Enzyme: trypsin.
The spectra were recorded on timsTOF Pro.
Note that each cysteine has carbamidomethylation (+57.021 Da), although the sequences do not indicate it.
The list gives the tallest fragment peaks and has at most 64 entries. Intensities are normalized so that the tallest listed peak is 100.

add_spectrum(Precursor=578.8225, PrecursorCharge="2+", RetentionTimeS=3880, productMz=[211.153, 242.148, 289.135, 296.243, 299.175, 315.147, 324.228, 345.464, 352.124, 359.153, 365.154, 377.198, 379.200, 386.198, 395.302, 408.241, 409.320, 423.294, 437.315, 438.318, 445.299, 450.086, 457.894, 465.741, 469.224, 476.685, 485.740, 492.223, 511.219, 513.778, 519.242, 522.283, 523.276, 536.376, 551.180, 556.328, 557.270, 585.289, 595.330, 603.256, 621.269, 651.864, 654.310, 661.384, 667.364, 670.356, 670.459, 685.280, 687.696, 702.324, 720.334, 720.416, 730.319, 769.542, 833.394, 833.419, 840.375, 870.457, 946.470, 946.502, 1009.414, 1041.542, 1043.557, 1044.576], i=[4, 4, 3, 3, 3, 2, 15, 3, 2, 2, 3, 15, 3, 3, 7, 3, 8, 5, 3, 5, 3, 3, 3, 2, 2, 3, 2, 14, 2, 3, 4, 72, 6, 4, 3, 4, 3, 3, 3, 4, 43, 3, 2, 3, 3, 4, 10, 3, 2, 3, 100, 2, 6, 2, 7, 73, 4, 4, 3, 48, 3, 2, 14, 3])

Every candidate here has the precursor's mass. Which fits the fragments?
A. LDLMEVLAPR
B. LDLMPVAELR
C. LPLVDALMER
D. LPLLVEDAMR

D, which is LPLLVEDAMR. The number of matched b and y ions is 2 for A, 2 for B, 6 for C and 11 for D.

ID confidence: 99%
What each peak is:
  289.135 y2-NH3+
  324.228 b3+
  377.198 y3+
  409.320 a4+
  423.294 int. PLLV
  437.315 b4+
  492.223 y4+
  522.283 y9++
  536.376 b5+
  603.256 y5-H2O+
  621.269 y5+
  667.364 int. PLLVED
  702.324 y6-H2O+
  720.334 y6+
  833.419 y7+
  946.502 y8+
  1043.557 y9+